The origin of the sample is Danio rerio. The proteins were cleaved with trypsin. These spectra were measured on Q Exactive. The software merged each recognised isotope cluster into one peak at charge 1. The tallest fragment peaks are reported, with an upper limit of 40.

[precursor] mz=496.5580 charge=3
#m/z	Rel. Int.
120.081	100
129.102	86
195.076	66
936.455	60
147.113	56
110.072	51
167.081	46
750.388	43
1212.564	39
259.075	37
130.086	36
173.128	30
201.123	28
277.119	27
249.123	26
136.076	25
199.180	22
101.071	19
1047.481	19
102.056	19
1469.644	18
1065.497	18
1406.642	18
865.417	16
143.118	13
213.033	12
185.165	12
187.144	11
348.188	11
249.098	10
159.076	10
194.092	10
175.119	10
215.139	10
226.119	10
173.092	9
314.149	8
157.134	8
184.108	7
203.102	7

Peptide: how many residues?
Peptide length = 12 residues.

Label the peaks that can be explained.
147.113 → y1 +K
750.388 → y6
865.417 → y7 +D
936.455 → y8 +A
1065.497 → y9 +E
1212.564 → y10 +F
129.102 → y1-H2O
130.086 → y1-NH3
1047.481 → y9-H2O
259.075 → b2-NH3
101.071 → a1
249.123 → internal-FE-CO
277.119 → internal-FE
102.056 → E immonium
120.081 → F immonium

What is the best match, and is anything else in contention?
{"QM[Oxidation]FEADADRFNK": "99%"}

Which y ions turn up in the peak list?
y1, y6, y7, y8, y9 and y10.

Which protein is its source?
Glucose-6-phosphate isomerase (gpia, A0A8M1PDD1), residues 27 to 38.

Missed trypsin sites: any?
Uncut after R9; total 1.